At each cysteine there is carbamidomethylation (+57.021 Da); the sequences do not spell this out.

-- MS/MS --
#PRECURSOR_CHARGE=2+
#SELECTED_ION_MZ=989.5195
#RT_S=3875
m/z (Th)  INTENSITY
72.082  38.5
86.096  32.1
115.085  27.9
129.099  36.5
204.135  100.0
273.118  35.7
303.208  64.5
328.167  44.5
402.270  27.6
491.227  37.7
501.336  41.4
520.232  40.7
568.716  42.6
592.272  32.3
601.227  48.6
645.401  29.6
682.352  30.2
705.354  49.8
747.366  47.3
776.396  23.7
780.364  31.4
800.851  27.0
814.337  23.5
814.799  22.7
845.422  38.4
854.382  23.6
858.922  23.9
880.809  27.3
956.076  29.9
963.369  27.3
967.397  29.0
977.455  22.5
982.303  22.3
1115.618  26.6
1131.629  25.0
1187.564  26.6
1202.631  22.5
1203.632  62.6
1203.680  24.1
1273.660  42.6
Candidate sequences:
1) MPVYTIASNAGVEGSVVVGK | very strong, 98%
Formula: C87H144N22O28S
Calculated mass: 1977.0241 Da
Precursor error: +0.2 ppm
Explained intensity: 52%
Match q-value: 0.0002
Stretches of unproven order: M1-V3, A10-E13, G14-S15, G19-K20
What each peak is: 204.135 y2 +GK, 303.208 y3 +V, 402.270 y4 +V, 501.336 y5 +V, 645.401 y7 +GS, 1115.618 y12, 1202.631 y13 +S, 1273.660 y14 +A, 328.167 b3 +MPV, 491.227 b4 +Y, 592.272 b5 +T, 705.354 b6 +I, 776.396 b7 +A, 977.455 b9 +SN, 845.422 b8-H2O, 1187.564 b12-NH3, 273.118 int(ASN), 72.082 immonium V, 86.096 immonium L/I

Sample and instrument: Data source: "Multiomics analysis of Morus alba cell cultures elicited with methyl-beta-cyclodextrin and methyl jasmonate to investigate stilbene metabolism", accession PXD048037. The specimen is from Morus alba. Conditions of this sample: material: suspension culture cells; extract: total protein, phenol extraction, tryptic digest; time: 24 h. The proteins were cleaved with trypsin. Instrument = 6550 iFunnel Q-TOF LC/MS; fragmentation = CID.